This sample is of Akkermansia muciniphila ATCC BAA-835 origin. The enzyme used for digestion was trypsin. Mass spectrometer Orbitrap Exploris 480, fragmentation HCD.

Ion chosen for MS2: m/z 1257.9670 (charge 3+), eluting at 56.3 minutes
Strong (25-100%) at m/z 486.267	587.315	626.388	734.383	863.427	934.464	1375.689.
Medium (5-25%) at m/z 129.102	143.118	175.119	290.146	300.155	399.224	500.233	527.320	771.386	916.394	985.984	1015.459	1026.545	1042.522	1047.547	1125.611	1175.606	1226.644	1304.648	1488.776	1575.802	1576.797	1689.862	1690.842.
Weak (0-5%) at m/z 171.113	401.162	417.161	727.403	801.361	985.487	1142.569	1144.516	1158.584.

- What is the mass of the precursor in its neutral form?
  From (m/z − 1.00728) × 3 we get 3770.879 Da.

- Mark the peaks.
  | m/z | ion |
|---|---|
| 175.119 | y1 +R |
| 290.146 | y2 +D |
| 486.267 | y4 +PV |
| 587.315 | y5 +T |
| 734.383 | y6 +F |
| 863.427 | y7 +E |
| 934.464 | y8 +A |
| 1047.547 | y9 +I |
| 1175.606 | y10 +Q |
| 1304.648 | y11 +E |
| 1375.689 | y12 +A |
| 1488.776 | y13 +L |
| 1575.802 | y14 +S |
| 171.113 | b2 +GI |
| 300.155 | b3 +E |
| 399.224 | b4 +V |
| 527.320 | b5 +K |
| 626.388 | b6 +V |
| 1026.545 | b10 |
| 1125.611 | b11 +V |
| 771.386 | b15^2 |
| 985.487 | b19^2 |
| 1142.569 | b22^2 +LNS |
| 1158.584 | y10-NH3 |
| 143.118 | a2 |
| 417.161 | internal TEAD |
| 500.233 | internal PSSEV |
| 985.984 | b19^2 iso1 |
| 1576.797 | y14 iso1 |

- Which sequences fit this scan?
  GIEVKVPSSEVTEADVEEALNSLAEQIAEFTPVDR (near certain, 99%)

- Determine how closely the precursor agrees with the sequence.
  The theoretical m/z is 1257.9652, which gives an error of +1.4 ppm.

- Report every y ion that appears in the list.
  y1, y2, y4, y5, y6, y7, y8, y9, y10, y11, y12, y13 and y14.

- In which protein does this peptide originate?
  Trigger factor (tig, B2UQZ3), residues 122 to 156.

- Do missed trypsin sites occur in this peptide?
  1; cleavage was missed after K5.